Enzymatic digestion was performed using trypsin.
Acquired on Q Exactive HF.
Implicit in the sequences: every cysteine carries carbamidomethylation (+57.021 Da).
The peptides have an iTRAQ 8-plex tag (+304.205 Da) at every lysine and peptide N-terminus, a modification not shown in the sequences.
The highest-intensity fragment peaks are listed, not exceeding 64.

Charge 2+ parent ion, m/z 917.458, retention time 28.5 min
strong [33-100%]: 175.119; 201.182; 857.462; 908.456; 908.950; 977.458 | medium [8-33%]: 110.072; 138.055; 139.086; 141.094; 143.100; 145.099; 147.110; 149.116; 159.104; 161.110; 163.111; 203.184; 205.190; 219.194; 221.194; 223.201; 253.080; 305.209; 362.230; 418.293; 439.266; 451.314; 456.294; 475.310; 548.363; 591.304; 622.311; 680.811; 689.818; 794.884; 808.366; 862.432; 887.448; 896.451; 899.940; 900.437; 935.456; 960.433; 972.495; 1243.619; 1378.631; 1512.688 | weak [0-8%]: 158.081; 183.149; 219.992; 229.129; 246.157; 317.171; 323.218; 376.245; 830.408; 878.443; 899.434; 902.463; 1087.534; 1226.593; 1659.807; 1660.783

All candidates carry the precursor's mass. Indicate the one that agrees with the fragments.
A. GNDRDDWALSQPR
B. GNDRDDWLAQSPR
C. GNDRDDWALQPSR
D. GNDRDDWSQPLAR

GNDRDDWSQPLAR, labeled D.

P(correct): 99%
Assignments: 175.119 is y1+ | 229.129 is y2-NH3+ | 246.157 is y2+ | 362.230 is b1+ | 439.266 is y4-NH3+ | 456.294 is y4+ | 591.304 is b3+ | 622.311 is y10++ | 680.811 is b9-H2O++ | 689.818 is b9++ | 794.884 is b11++ | 830.408 is b12++ | 857.462 is y7+ | 862.432 is b5+ | 908.456 is precursor-H2O++ | 908.950 is precursor-NH3++ | 960.433 is b6-NH3+ | 972.495 is y8+ | 977.458 is b6+ | 1226.593 is y10-NH3+ | 1243.619 is y10+ | 1378.631 is b9+ | 1659.807 is b12+